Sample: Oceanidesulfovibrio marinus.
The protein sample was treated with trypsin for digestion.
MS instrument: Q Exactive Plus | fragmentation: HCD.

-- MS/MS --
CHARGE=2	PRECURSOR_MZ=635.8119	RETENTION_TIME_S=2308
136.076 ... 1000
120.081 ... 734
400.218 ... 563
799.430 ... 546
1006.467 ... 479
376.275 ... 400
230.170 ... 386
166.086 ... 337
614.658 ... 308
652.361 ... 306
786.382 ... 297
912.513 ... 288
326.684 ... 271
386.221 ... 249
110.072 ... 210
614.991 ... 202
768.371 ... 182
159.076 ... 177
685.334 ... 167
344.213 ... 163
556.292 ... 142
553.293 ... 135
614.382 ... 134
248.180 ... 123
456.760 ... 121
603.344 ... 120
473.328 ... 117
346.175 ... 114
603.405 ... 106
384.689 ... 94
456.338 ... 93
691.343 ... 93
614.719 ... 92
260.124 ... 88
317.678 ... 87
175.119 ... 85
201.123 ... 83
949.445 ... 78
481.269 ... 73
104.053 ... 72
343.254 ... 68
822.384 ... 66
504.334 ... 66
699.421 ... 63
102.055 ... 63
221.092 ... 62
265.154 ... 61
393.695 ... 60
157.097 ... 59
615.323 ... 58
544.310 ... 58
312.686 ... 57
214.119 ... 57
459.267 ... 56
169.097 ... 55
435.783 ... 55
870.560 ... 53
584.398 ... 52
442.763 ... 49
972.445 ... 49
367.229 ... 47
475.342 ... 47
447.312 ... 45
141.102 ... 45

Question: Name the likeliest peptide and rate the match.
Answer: (tmt)-NPDETYGVF 99%

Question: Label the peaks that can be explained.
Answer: immonium E 102.06, immonium F 120.08, immonium Y 136.08, y1 166.09, whole tag 230.17, y2 265.15, b1 344.21, b3 556.29, b4 685.33, b5-H2O 768.37, b5 786.38, b6 949.45, b7 1006.47

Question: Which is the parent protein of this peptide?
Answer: Trehalose 6-phosphate synthase (E8L03_05590, A0ABX6NCW7), residues 365 to 373 (not unique: other genes encoding it, 1).

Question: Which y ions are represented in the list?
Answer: y1 and y2.